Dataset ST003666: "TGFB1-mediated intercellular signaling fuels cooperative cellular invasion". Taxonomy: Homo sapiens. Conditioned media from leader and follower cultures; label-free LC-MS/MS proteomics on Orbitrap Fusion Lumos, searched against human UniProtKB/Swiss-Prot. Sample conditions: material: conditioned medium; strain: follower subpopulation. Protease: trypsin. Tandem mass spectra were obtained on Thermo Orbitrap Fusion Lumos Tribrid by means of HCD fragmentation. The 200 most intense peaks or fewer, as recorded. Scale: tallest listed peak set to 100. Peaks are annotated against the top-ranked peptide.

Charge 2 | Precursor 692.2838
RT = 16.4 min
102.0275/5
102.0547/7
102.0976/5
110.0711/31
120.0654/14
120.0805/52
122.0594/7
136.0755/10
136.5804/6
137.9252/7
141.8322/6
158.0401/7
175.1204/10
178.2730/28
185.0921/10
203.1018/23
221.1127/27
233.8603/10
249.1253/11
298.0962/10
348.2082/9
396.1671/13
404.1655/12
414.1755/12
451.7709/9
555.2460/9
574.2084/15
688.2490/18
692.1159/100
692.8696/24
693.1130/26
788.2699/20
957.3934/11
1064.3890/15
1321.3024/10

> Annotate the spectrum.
{"120.0654": "y1", "221.1127": "y2", "414.1755": "b3", "574.2084": "b4", "688.2490": "b5", "1064.3890": "b8", "102.0547": "y1-H2O", "203.1018": "y2-H2O", "396.1671": "b3-H2O", "249.1253": "a2", "298.0962": "int(HC[Carbamidomethyl])", "110.0711": "H immonium", "120.0805": "F immonium"}

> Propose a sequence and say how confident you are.
FEHC[Carbamidomethyl]NFNDVTT 0.99

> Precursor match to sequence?
Compared with the calculated m/z (692.2853), the error amounts to -2.2 ppm.

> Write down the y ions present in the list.
y1 and y2.